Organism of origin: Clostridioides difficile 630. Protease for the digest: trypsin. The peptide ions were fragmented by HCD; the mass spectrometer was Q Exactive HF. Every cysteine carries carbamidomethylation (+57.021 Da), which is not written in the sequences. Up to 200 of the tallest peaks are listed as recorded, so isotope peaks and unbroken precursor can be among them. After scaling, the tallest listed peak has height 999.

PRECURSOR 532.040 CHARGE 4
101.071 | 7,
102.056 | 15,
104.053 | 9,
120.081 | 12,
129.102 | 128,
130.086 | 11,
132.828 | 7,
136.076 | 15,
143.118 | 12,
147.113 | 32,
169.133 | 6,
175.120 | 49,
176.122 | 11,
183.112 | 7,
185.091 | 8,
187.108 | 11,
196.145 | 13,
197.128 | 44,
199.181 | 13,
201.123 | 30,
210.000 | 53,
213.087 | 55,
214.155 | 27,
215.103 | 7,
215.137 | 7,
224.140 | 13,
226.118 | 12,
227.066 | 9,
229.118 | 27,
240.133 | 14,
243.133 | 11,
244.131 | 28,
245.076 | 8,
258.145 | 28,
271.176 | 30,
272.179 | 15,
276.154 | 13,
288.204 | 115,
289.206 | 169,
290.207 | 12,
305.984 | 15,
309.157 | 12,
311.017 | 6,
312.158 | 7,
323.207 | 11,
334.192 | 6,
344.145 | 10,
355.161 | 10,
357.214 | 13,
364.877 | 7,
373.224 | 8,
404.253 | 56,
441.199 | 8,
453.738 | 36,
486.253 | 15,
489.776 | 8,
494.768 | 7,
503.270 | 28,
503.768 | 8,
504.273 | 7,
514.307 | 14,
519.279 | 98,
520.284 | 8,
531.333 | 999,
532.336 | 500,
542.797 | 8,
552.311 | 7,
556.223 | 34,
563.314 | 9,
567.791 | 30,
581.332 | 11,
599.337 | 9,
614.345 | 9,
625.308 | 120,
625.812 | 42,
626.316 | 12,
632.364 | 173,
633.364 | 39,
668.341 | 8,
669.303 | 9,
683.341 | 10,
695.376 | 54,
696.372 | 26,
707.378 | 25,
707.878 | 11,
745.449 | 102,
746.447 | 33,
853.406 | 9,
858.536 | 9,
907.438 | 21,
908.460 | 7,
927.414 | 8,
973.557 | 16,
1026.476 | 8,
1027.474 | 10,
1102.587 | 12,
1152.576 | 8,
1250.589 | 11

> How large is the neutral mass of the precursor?
The m/z less the proton mass (1.00728), all multiplied by 4, is 2124.131 Da.

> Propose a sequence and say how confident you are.
QLVKENPDVEDILLDKEK
Certainty: 0.99

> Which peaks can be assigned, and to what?
147.113 is y1, 276.154 is y2, 404.253 is y3, 519.279 is y4, 632.364 is y5, 745.449 is y6, 373.224 is y6++, 858.536 is y7, 973.557 is y8, 1102.587 is y9, 707.378 is y12++, 1152.576 is b10, 129.102 is y1-H2O, 130.086 is y1-NH3, 258.145 is y2-H2O, 614.345 is y5-H2O, 542.797 is y9-H2O++, 224.140 is b2-H2O, 323.207 is b3-H2O, 581.332 is b5-NH3, 695.376 is b6-NH3, 907.438 is b8-NH3, 453.738 is b8-H2O++, 503.270 is b9-H2O++, 567.791 is b10-H2O++, 1250.589 is b11-NH3, 625.308 is b11-H2O++, 101.071 is a1, 214.155 is a2, 185.091 is int(PD-CO), 187.108 is int(DV-CO), 201.123 is int(VE-CO), 213.087 is int(PD), 215.103 is int(DV), 227.066 is int(ED-H2O), 229.118 is int(VE), 244.131 is int(DK), 245.076 is int(ED), 312.158 is int(PDV), 344.145 is int(DVE), 357.214 is int(VKE), 441.199 is int(PDVE), 486.253 is int(LDKE), 556.223 is int(PDVED), 102.056 is imm. E, 503.768 is b9-H2O++ 13C, 504.273 is b9-H2O++ 13C2, 520.284 is y4 13C, 625.812 is b11-H2O++ 13C, 626.316 is b11-H2O++ 13C2, 633.364 is y5 13C, 707.878 is y12++ 13C, 746.447 is y6 13C

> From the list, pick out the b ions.
b10.

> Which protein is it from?
Membrane protein, DUF975 family (CD630_05460, Q188Z3), residues 237 to 254.